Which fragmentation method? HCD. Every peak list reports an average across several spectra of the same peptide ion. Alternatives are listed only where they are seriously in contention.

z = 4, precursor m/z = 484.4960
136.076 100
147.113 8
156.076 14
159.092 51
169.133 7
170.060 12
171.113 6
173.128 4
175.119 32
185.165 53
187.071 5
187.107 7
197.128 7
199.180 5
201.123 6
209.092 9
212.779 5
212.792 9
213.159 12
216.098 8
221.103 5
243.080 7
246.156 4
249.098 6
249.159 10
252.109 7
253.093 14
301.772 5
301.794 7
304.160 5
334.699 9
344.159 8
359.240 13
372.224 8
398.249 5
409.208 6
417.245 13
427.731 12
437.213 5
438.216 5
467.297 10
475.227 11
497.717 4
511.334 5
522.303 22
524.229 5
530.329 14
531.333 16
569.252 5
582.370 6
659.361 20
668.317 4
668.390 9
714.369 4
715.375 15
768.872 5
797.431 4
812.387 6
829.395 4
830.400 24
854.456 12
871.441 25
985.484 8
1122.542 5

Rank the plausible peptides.
LVWSQAQHNPDHYLAR
Probability correct: 99%
Alternatives: none close

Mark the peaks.
175.119	y_1
246.156	y_2
359.240	y_3
522.303	y_4
659.361	y_5
871.441	y_7
985.484	y_8
1122.542	y_9
768.872	y_13++
213.159	b_2
185.165	a_2
216.098	int SQ
252.109	int HN
253.093	int DH
136.076	imm(Y)
159.092	imm(W)

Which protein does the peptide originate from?
L-methionine/branched-chain amino acid exporter YjeH (yjeH, P39277), residues 293 to 308.